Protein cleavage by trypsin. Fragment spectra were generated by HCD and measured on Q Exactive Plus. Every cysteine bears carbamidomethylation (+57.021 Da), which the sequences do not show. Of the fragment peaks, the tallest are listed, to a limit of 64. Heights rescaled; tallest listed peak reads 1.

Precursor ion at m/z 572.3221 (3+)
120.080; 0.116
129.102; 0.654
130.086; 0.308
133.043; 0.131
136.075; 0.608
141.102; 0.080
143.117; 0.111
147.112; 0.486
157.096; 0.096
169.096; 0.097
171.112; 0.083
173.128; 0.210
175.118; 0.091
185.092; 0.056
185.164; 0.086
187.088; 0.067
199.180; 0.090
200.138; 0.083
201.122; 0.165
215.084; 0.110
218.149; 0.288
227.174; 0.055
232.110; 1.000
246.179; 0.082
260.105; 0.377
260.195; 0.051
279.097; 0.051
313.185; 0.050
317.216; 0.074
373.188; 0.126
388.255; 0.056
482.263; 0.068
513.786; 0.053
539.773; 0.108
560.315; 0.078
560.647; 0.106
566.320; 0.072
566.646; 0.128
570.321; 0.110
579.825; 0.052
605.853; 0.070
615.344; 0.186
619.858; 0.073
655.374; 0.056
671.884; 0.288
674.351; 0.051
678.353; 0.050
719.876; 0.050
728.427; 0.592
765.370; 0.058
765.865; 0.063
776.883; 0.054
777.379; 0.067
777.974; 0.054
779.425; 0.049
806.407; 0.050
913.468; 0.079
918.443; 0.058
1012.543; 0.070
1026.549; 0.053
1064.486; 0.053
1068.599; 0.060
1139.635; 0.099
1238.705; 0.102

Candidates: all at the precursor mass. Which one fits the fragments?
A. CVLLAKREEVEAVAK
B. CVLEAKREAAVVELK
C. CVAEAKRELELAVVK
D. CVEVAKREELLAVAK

A. Count the b and y ions that match: 10 for A, 7 for B, 6 for C and 7 for D.

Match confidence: secure, 99%
Ions assigned: y1-H2O+ (129.10), y1-NH3+ (130.09), a1+ (133.04), internal AV-CO (143.12), y1+ (147.11), internal AV (171.11), internal LL-CO (199.18), y2-H2O+ (200.14), y2-NH3+ (201.12), y2+ (218.15), internal LL (227.17), a2+ (232.11), b2+ (260.11), y3+ (317.22), b3+ (373.19), y4+ (388.26), prec-H2O+++ (566.32), prec-NH3+++ (566.65), y10++ (579.83), y11++ (615.34), y12++ (671.88), y13++ (728.43), y9-H2O+ (1012.54)